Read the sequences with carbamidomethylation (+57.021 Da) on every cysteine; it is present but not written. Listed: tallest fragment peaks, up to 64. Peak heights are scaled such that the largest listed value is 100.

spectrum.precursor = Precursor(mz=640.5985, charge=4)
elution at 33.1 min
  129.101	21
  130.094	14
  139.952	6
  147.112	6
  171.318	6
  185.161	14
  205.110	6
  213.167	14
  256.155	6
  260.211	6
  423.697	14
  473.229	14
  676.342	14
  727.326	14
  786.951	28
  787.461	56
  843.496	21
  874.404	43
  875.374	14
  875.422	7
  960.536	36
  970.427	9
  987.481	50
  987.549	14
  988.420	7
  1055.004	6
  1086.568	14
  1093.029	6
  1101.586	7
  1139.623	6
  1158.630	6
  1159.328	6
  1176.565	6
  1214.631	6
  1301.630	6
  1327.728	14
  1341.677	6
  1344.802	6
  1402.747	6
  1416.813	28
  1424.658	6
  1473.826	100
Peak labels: 147.11 = y1, 960.54 = y8, 1416.81 = y13, 1473.83 = y14, 786.95 = y15 2+, 843.50 = y16 2+, 1158.63 = y22 2+, 727.33 = b7, 874.40 = b8, 987.48 = b9, 1086.57 = b10, 129.10 = y1-H2O, 1101.59 = y21-NH3 2+
Best match: DKPDVDGFLVGGASLKPEFVDIIK (90%)
PTMs: none
Elemental formula: C118H187N27O36
Calculated monoisotopic mass: 2558.3632 Da
Precursor error: +0.7 ppm
Residues whose order the peaks leave open: D1-K2, P3-G7, G12-K16, P17-I23

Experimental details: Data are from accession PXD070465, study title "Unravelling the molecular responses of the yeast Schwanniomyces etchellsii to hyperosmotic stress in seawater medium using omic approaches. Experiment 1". Conditions of this sample: organism: Schwanniomyces etchellsii; strain: CECT 11406; material: yeast cells. Cleavage enzyme: trypsin. Measured on TripleTOF 6600+.